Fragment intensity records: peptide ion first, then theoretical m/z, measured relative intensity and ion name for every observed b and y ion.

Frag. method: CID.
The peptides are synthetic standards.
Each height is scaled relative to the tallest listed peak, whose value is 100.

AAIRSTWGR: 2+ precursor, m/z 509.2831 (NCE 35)
175.12 25% = y1+
232.14 10% = y2+
250.15 1% = b5++
256.17 6% = b3+
260.14 2% = y4++
300.68 1% = b6++
303.65 1% = y5++
381.70 9% = y6++
412.27 37% = b4+
418.22 25% = y3+
438.25 22% = y7++
473.76 15% = y8++
519.27 26% = y4+
600.35 22% = b6+
606.30 100% = y5+
762.40 1% = y6+
786.43 32% = b7+
843.45 58% = b8+
875.48 1% = y7+

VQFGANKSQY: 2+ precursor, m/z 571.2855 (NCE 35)
182.08 4% = y1+
228.13 34% = b2+
310.14 3% = y2+
355.68 1% = y6++
373.20 1% = b7++
375.20 13% = b3+
397.17 3% = y3+
416.72 2% = b8++
432.22 2% = b4+
457.72 6% = y8++
480.75 39% = b9++
503.26 5% = b5+
521.75 6% = y9++
525.27 4% = y4+
617.30 4% = b6+
639.31 9% = y5+
710.35 6% = y6+
745.40 6% = b7+
767.37 30% = y7+
832.43 10% = b8+
914.44 100% = y8+
960.49 15% = b9+
1042.50 1% = y9+

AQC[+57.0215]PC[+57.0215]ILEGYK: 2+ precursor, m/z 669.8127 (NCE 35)
200.10 5% = b2+
305.17 1% = y5++
310.18 1% = y2+
360.13 29% = b3+
361.71 1% = y6++
367.20 5% = y3+
441.72 1% = y7++
457.19 1% = b4+
490.25 1% = y8++
496.24 6% = y4+
570.26 88% = y9++
609.32 7% = y5+
617.22 1% = b5+
634.29 3% = y10++
722.41 2% = y6+
730.30 4% = b6+
843.39 4% = b7+
882.44 2% = y7+
972.43 5% = b8+
979.49 100% = y8+
1029.45 1% = b9+
1139.52 56% = y9+
1192.51 5% = b10+

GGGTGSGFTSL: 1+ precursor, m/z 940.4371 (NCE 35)
273.12 1% = b4+
320.18 4% = y3+
330.14 2% = b5+
417.17 5% = b6+
467.25 5% = y4+
474.19 4% = b7+
524.27 13% = y5+
611.30 21% = y6+
621.26 33% = b8+
668.33 100% = y7+
722.31 53% = b9+
769.37 36% = y8+
809.34 53% = b10+
826.39 57% = y9+
883.42 2% = y10+

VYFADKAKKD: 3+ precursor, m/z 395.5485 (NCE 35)
134.04 1% = y1+
195.62 1% = y3++
231.14 1% = y4++
262.14 1% = y2+
263.14 14% = b2+
295.19 4% = y5++
352.70 1% = y6++
362.69 1% = b6++
388.22 6% = y7++
390.23 1% = y3+
410.21 1% = b3+
461.75 100% = y8++
462.25 37% = b8++
481.24 1% = b4+
526.30 1% = b9++
543.28 45% = y9++
589.37 1% = y5+
596.27 1% = b5+
704.39 1% = y6+
724.37 1% = b6+
775.43 1% = y7+
795.40 1% = b7+
923.50 1% = b8+

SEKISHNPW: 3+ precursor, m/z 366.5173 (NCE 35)
173.09 5% = b3++
205.10 43% = y1+
217.08 33% = b2+
273.15 2% = b5++
277.13 1% = y4++
302.15 52% = y2+
320.65 4% = y5++
341.68 24% = b6++
345.18 80% = b3+
398.70 100% = b7++
416.19 8% = y3+
441.24 97% = y7++
447.23 87% = b8++
458.26 6% = b4+
505.76 26% = y8++
545.29 5% = b5+
553.25 1% = y4+
640.28 3% = y5+
682.35 3% = b6+
753.37 1% = y6+
796.39 7% = b7+

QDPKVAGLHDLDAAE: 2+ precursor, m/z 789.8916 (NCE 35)
244.09 1% = b2+
290.13 1% = y3+
341.15 1% = b3+
385.67 1% = y7++
405.16 1% = y4+
405.23 1% = b8++
442.21 1% = y8++
469.24 1% = b4+
506.24 1% = y10++
518.25 2% = y5+
531.27 1% = b10++
568.31 1% = b5+
587.81 1% = b11++
633.27 1% = y6+
639.35 9% = b6+
645.33 4% = b12++
668.35 100% = y13++
680.85 6% = b13++
696.37 1% = b7+
716.36 16% = b14++
725.86 2% = y14++
770.33 5% = y7+
809.45 1% = b8+
883.42 1% = y8+
940.44 3% = y9+
946.51 1% = b9+
1011.47 3% = y10+
1061.54 1% = b10+
1110.54 2% = y11+
1174.62 1% = b11+
1289.65 1% = b12+
1335.69 4% = y13+
1431.72 1% = b14+
1450.72 1% = y14+

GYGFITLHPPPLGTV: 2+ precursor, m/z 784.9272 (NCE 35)
219.13 1% = y2+
221.09 1% = b2+
276.16 1% = y3+
278.11 2% = b3+
389.24 1% = y4+
409.23 1% = y8++
425.18 6% = b4+
445.23 1% = b8++
486.29 3% = y5+
516.30 1% = y10++
538.27 14% = b5+
542.28 1% = b10++
572.84 1% = y11++
583.34 4% = y6+
590.81 1% = b11++
639.31 5% = b6+
646.37 2% = y12++
647.35 13% = b12++
674.88 4% = y13++
675.86 2% = b13++
680.40 98% = y7+
726.39 24% = b14++
752.40 10% = b7+
756.42 1% = y14++
817.46 22% = y8+
889.46 100% = b8+
930.54 11% = y9+
986.51 3% = b9+
1031.59 48% = y10+
1083.56 3% = b10+
1144.67 17% = y11+
1180.61 1% = b11+
1291.74 1% = y12+
1293.70 12% = b12+
1348.76 2% = y13+
1350.72 4% = b13+
1451.77 1% = b14+

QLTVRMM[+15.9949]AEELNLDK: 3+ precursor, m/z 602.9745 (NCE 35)
242.15 5% = b2+
245.14 3% = y4++
262.14 14% = y2+
299.69 1% = b5++
343.20 5% = b3+
365.21 8% = b6++
366.20 1% = y6++
375.22 13% = y3+
430.72 33% = y7++
438.73 4% = b7++
474.24 12% = b8++
489.27 33% = y4+
538.77 27% = b9++
539.76 4% = y9++
598.37 3% = b5+
683.33 26% = y11++
716.85 2% = b12++
729.41 7% = b6+
731.39 30% = y6+
732.86 20% = y12++
773.39 3% = b13++
783.39 100% = y13++
830.91 18% = b14++
860.44 65% = y7+
876.44 2% = b7+
931.47 19% = y8+
1076.52 3% = b9+
1078.51 1% = y9+

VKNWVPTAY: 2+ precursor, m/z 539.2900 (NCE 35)
182.08 3% = y1+
228.17 1% = b2+
253.12 3% = y2+
314.18 1% = b5++
342.21 1% = b3+
354.17 1% = y3+
413.23 1% = b7++
448.75 4% = b8++
451.22 100% = y4+
489.76 1% = y8++
528.29 6% = b4+
550.29 5% = y5+
627.36 96% = b5+
724.41 1% = b6+
736.37 1% = y6+
825.46 4% = b7+
850.41 3% = y7+
896.50 8% = b8+
978.50 1% = y8+

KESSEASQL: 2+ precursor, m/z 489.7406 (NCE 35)
258.14 3% = b2+
260.16 15% = y2+
281.13 1% = b5++
316.65 1% = b6++
345.18 8% = b3+
347.19 28% = y3+
360.16 7% = b7++
418.23 17% = y4+
424.19 58% = b8++
432.21 18% = b4+
547.27 8% = y5+
561.25 30% = b5+
632.29 68% = b6+
634.30 6% = y6+
719.32 45% = b7+
721.34 9% = y7+
847.38 100% = b8+
850.38 1% = y8+

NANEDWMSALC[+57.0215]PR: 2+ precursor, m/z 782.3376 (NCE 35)
272.17 32% = y2+
300.13 4% = b3+
352.18 2% = y6++
429.17 20% = b4+
432.20 100% = y3+
510.74 13% = y8++
544.20 15% = b5+
545.29 47% = y4+
568.25 65% = y9++
616.32 35% = y5+
689.80 27% = y11++
703.36 87% = y6+
725.32 62% = y12++
730.28 24% = b6+
834.40 94% = y7+
861.32 24% = b7+
948.35 20% = b8+
1019.39 30% = b9+
1020.48 45% = y8+
1132.47 62% = b10+
1135.50 25% = y9+
1264.54 21% = y10+
1292.50 47% = b11+
1378.59 7% = y11+
1449.62 3% = y12+